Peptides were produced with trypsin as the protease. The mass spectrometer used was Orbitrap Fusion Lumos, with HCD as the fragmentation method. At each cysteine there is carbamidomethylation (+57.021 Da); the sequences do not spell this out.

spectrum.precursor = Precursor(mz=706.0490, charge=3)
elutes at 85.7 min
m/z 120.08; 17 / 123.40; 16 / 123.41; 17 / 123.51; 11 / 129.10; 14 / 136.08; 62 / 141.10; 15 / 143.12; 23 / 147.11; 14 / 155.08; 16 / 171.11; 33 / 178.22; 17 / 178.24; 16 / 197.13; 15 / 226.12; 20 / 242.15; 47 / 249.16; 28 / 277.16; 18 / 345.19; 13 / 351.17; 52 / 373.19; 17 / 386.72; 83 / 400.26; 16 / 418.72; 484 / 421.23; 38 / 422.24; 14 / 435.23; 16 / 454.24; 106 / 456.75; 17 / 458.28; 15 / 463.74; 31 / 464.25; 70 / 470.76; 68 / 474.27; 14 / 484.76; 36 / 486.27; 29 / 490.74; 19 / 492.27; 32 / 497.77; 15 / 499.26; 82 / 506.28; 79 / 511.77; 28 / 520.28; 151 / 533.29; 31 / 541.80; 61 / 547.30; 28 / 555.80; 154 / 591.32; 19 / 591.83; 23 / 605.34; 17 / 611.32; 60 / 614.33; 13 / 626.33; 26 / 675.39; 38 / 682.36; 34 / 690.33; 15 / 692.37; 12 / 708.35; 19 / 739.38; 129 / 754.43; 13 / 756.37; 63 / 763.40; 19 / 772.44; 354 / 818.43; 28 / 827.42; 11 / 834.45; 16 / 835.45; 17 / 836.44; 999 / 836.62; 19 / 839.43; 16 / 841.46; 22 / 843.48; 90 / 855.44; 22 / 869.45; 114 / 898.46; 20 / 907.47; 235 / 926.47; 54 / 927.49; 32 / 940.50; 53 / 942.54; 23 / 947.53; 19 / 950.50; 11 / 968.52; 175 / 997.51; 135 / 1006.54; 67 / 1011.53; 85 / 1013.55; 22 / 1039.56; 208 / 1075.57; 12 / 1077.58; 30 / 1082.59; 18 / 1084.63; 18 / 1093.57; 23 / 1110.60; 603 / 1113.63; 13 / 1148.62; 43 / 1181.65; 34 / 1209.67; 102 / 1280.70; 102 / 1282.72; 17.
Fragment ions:
| m/z | ion |
|---|---|
| 147.11 | y(1)+ |
| 351.17 | y(3)+ |
| 464.25 | y(4)+ |
| 611.32 | y(5)+ |
| 682.36 | y(6)+ |
| 739.38 | y(7)+ |
| 836.44 | y(8)+ |
| 418.72 | y(8)++ |
| 907.47 | y(9)+ |
| 454.24 | y(9)++ |
| 1006.54 | y(10)+ |
| 1077.58 | y(11)+ |
| 1148.62 | y(12)+ |
| 277.16 | b(2)+ |
| 756.37 | b(6)+ |
| 869.45 | b(7)+ |
| 435.23 | b(7)++ |
| 968.52 | b(8)+ |
| 484.76 | b(8)++ |
| 1039.56 | b(9)+ |
| 520.28 | b(9)++ |
| 1110.60 | b(10)+ |
| 555.80 | b(10)++ |
| 1209.67 | b(11)+ |
| 605.34 | b(11)++ |
| 1280.70 | b(12)+ |
| 129.10 | y(1)-H2O+ |
| 400.26 | y(4)-CH4SO+ |
| 675.39 | y(7)-CH4SO+ |
| 772.44 | y(8)-CH4SO+ |
| 386.72 | y(8)-CH4SO++ |
| 843.48 | y(9)-CH4SO+ |
| 422.24 | y(9)-CH4SO++ |
| 942.54 | y(10)-CH4SO+ |
| 855.44 | y(17)-NH3++ |
| 950.50 | b(8)-H2O+ |
| 511.77 | b(9)-NH3++ |
| 1093.57 | b(10)-NH3+ |
| 818.43 | b(16)-NH3++ |
| 249.16 | a(2)+ |
| 841.46 | a(7)+ |
| 143.12 | internal VA-CO |
| 155.08 | internal PG |
| 171.11 | internal VA |
| 226.12 | internal APG |
| 242.15 | internal VAA |
| 373.19 | internal PGAF |
| 486.27 | internal PGAFL |
| 120.08 | imm(F) |
| 136.08 | imm(Y) |
Peptide: LYLDHNLVAAVAPGAFLGM[+15.9949]K - 99%
Modifications: oxidation on M19
Elemental formula: C98H154N24O26S
Explained intensity: 78%
Cleavages seen: 14 of 19
Observed mass: 2115.125 Da
Order taken from the database: L1-Y2, L3-N6, G18-M19